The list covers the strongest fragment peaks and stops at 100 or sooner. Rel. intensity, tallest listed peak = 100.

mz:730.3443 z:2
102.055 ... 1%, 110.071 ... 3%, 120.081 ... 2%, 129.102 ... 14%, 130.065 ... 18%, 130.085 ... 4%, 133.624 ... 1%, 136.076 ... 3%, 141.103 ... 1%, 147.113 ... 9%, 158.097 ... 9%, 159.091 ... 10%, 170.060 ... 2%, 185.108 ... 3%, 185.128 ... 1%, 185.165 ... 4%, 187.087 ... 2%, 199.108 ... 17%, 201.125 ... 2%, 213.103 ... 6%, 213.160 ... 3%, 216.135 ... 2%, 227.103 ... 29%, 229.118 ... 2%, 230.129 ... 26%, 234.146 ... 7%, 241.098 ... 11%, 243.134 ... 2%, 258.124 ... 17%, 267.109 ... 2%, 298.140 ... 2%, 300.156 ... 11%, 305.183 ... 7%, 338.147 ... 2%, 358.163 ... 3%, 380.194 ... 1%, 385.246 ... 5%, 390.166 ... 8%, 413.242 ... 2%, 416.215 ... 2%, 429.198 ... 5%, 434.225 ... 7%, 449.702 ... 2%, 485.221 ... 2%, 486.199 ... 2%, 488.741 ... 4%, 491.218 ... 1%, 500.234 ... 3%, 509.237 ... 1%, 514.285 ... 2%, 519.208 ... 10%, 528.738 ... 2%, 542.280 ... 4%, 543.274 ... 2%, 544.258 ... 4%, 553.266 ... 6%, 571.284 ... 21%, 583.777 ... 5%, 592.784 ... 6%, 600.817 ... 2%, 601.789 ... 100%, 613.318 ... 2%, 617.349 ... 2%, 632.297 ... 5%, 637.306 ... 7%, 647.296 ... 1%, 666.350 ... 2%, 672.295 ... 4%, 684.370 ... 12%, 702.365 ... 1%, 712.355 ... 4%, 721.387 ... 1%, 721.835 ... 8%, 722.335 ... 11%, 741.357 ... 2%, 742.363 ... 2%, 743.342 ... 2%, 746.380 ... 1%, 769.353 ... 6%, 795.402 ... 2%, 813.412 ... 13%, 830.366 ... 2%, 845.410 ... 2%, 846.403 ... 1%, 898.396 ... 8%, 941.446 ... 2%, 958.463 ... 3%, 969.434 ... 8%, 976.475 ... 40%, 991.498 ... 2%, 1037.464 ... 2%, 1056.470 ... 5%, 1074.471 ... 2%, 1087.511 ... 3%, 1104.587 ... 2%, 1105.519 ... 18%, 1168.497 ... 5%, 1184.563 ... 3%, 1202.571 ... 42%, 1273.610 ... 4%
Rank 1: WAPEYEIHEASK
Probability: 90%
Other contenders: none
Modifications: none
Elemental formula: C67H94N16O21
Monoisotopic mass: 1458.6779 Da
Share of listed intensity explained: 73%
Bonds covered: 11 of 11
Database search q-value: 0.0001
Species: Methanococcus maripaludis
Stretches of unproven order: none
Peak annotations:
y10^2: 601.789
y10: 1202.571
y8: 976.475
int(PE): 227.103
a2: 230.129
y5: 571.284
y9: 1105.519
int(PE-CO): 199.108
b2: 258.124
y1-H2O: 129.102
y7: 813.412
y6: 684.370
p-NH3^2+i: 722.335
int(PEYE): 519.208
immonium W: 159.091
y1: 147.113
p-NH3^2: 721.835
int(PEY): 390.166
y4: 434.225
y2: 234.146
y11^2: 637.306
y3: 305.183
y10-H2O^2: 592.784
y9^2: 553.266
int(PEYEIH): 769.353
int(PEYEI): 632.297
y11: 1273.610
y8^2: 488.741
y9-H2O^2: 544.258
y1-NH3: 130.085
immonium H: 110.071
immonium Y: 136.076
y10-H2O: 1184.563
y9-H2O: 1087.511
y8-H2O: 958.463
y2-H2O: 216.135
y7-H2O: 795.402
int(HEA): 338.147
y4-H2O: 416.215
int(APE): 298.140
int(EI): 243.134
int(HE): 267.109
immonium E: 102.055
int(EIHE): 509.237
int(EIH): 380.194

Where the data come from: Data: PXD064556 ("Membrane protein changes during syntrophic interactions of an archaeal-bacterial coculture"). The study's record names Nitratidesulfovibrio vulgaris str. Hildenborough and Methanococcus maripaludis S2. Recorded for this sample: treatment: monoculture; material: whole cells; medium: CCMA medium, anaerobic, 37 °C; time: stationary phase. Digestion: trypsin. MS2 spectra: HCD, acquired on Orbitrap Exploris 480.